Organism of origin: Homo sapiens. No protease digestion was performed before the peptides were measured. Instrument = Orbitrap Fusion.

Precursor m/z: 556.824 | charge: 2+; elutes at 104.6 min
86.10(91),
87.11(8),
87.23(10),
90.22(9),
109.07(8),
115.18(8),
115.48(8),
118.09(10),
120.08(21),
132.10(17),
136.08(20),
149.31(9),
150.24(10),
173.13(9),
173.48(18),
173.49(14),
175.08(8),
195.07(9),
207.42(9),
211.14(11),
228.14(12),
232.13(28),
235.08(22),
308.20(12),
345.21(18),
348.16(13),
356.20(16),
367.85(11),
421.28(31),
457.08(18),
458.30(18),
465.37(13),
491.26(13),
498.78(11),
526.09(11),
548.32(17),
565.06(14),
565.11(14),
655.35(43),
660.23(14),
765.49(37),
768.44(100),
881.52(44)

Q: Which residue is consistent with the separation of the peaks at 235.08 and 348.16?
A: Difference 113.08, in line with leucine or isoleucine (L/I) (residue mass 113.08).

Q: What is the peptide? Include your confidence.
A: SM[Oxidation]IPPLLLNV
Reliability: confident

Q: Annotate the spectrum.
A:
86.10	imm L/I
118.09	y1
211.14	int. IP
228.14	int. LN
232.13	y2
235.08	b2
308.20	int. IPP
345.21	y3
348.16	b3
421.28	int. IPPL
458.30	y4
548.32	prec-NH3^2+
655.35	b6
765.49	y7
768.44	b7
881.52	b8

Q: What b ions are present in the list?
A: b2, b3, b6, b7 and b8.

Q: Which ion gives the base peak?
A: m/z: 768.44 | Ion: b7 | Description: the first 7 residues (SMIPPLL), charge 1+

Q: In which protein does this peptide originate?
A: RNA cytosine C(5)-methyltransferase NSUN2 (NSUN2, Q08J23), residues 165 to 174.